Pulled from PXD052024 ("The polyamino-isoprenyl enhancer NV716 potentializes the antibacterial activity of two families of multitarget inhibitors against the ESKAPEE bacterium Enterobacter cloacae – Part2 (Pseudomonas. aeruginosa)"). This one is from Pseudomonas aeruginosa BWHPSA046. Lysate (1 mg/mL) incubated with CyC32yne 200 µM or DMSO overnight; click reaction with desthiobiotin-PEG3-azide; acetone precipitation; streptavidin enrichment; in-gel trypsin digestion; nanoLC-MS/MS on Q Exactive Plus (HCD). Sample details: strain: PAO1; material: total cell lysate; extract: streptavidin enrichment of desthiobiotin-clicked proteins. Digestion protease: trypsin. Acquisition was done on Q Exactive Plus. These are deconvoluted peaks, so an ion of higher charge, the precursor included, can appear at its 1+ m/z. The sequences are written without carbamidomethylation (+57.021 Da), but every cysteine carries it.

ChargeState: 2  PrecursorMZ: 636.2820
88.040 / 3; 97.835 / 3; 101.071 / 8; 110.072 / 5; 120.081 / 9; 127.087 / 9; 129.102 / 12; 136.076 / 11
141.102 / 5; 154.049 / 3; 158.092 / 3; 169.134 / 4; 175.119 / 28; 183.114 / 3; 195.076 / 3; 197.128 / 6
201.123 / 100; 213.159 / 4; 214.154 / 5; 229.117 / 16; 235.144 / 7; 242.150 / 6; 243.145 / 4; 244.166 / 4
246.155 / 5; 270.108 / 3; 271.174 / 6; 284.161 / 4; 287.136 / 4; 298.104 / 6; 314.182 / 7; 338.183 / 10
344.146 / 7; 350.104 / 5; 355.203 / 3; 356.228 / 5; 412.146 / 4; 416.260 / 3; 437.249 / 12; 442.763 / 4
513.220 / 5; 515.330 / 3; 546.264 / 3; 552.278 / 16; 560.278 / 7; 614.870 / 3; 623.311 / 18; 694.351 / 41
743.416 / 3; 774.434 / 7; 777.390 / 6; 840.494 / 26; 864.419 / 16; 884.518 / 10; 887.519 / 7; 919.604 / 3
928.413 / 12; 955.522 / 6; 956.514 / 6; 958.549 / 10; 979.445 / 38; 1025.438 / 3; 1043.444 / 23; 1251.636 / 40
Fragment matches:
- y1, 175.119
- y2, 338.183
- y3, 437.249
- y4, 552.278
- y5, 623.311
- y6, 694.351
- y8, 928.413
- y9, 1043.444
- b2, 229.117
- b3, 344.146
- y1-17, 158.092
- y7-64, 777.390
- y8-64, 864.419
- y9-64, 979.445
- y9-18, 1025.438
- y9-18^2, 513.220
- a1, 88.040
- a2, 201.123
- Imm-Y, 136.076
Peptide: DIDSM[Oxidation]AADVYR
Confidence: 99%
Formula: C52H82N14O21S | Theoretical neutral mass: 1270.5500 Da | Bonds covered: 8 of 10 | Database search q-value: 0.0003 | Protein match: Aconitate hydratase B (acnB, Q9I2V5) | Observed mass: 1270.549 Da